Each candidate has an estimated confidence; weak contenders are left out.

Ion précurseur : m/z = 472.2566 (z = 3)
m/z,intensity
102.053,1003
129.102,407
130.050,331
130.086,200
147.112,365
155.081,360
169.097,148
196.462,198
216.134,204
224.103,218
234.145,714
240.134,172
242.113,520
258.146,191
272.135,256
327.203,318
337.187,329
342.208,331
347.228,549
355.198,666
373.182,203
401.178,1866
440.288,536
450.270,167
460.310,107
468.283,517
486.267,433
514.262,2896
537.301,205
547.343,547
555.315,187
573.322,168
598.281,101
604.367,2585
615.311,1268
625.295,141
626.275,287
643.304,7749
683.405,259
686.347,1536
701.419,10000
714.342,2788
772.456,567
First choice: RDELEAPGSLLSK
Estimated confidence: near certain
Next best: n/a
PTMs: none
Molecular formula: C60H103N17O22
Theoretical neutral mass: 1413.7464 Da
Cleavages seen: 11 of 12
Protein: Dynein heavy chain, cytoplasmic (SMACR_00761, A0A8S9A2I0)
Protein positions: 48-60
Protein's organism: Sordaria macrospora
Observed mass: 1413.748 Da
Order taken from the database: R1-D2
What each peak is: 147.112 = y1; 234.145 = y2; 347.228 = y3; 460.310 = y4; 547.343 = y5; 604.367 = y6; 701.419 = y7; 772.456 = y8; 272.135 = b2; 401.178 = b3; 514.262 = b4; 643.304 = b5; 714.342 = b6; 129.102 = y1-H2O; 130.086 = y1-NH3; 216.134 = y2-H2O; 683.405 = y7-H2O; 342.208 = y7-H2O++; 625.295 = b5-H2O; 626.275 = b5-NH3; 373.182 = a3; 486.267 = a4; 615.311 = a5; 686.347 = a6; 155.081 = internal-PG; 169.097 = internal-AP; 224.103 = internal-PGS-H2O; 240.134 = internal-GSL-H2O; 242.113 = internal-PGS; 258.146 = internal-GSL; 355.198 = internal-PGSL; 468.283 = internal-PGSLL; 555.315 = internal-PGSLLS

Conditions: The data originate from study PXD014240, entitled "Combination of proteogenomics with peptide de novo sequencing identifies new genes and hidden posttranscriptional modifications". Biological source: Sordaria macrospora. Enzyme used for proteolysis: trypsin.